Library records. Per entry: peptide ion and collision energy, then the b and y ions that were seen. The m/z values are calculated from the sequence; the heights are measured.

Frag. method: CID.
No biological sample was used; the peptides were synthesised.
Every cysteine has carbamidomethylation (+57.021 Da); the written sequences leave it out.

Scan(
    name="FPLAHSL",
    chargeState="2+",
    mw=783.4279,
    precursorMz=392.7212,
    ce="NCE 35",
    productMz=[132.102, 219.134, 245.128, 270.661, 283.658, 319.187, 327.174, 356.193, 358.213, 427.230, 429.250, 540.314, 566.309, 637.367, 653.341],
    ab=[5, 10, 22, 5, 2, 100, 16, 5, 5, 11, 1, 60, 11, 31, 6],
    label=["y1+", "y2+", "b2+", "y5++", "b5++", "y6++", "b6++", "y3+", "b3+", "y4+", "b4+", "y5+", "b5+", "y6+", "b6+"]
)

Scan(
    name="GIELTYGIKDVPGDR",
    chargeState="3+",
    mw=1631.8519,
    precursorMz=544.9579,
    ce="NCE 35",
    productMz=[171.113, 222.614, 300.155, 347.167, 393.709, 413.239, 444.220, 450.251, 478.762, 488.279, 514.287, 560.293, 595.327, 610.817, 643.853, 658.315, 667.359, 672.364, 677.350, 731.880, 734.372, 847.456, 975.551, 1090.578, 1189.646],
    ab=[4, 4, 5, 2, 3, 6, 30, 4, 17, 13, 13, 6, 20, 13, 3, 5, 31, 1, 5, 100, 9, 8, 1, 2, 1],
    label=["b2+", "y4++", "b3+", "y3+", "y7++", "b4+", "y4+", "y8++", "y9++", "b9++", "b5+", "y10++", "b11++", "y11++", "b12++", "y6+", "y12++", "b13++", "b6+", "y13++", "b7+", "b8+", "b9+", "b10+", "b11+"]
)

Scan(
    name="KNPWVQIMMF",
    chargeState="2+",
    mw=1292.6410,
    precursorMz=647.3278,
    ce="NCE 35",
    productMz=[243.145, 297.127, 377.206, 428.167, 433.748, 499.268, 526.277, 541.251, 564.788, 625.346, 669.310, 753.404, 768.378, 866.488, 997.529, 1051.510, 1128.569],
    ab=[3, 26, 1, 15, 6, 30, 15, 10, 100, 40, 32, 16, 9, 41, 67, 18, 24],
    label=["b2+", "y2+", "b6++", "y3+", "b7++", "b8++", "b4+", "y4+", "b9++", "b5+", "y5+", "b6+", "y6+", "b7+", "b8+", "y8+", "b9+"]
)

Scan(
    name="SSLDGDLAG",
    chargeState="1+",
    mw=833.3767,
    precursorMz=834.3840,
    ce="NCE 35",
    productMz=[288.155, 403.182, 432.209, 547.236, 575.231, 660.320, 688.315, 759.352],
    ab=[2, 2, 2, 4, 16, 14, 47, 100],
    label=["b3+", "b4+", "y5+", "y6+", "b6+", "y7+", "b7+", "b8+"]
)

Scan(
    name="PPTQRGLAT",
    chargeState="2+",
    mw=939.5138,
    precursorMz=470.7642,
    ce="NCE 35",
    productMz=[191.103, 195.113, 290.664, 296.160, 319.174, 323.188, 361.208, 373.711, 375.716, 411.235, 422.238, 424.219, 517.309, 580.320, 637.342, 645.368, 746.416, 750.426, 821.463, 843.468],
    ab=[3, 4, 4, 2, 2, 1, 2, 2, 13, 42, 100, 2, 2, 2, 1, 9, 22, 4, 2, 41],
    label=["y2+", "b2+", "b5++", "b3+", "b6++", "y6++", "y4+", "y7++", "b7++", "b8++", "y8++", "b4+", "y5+", "b5+", "b6+", "y6+", "y7+", "b7+", "b8+", "y8+"]
)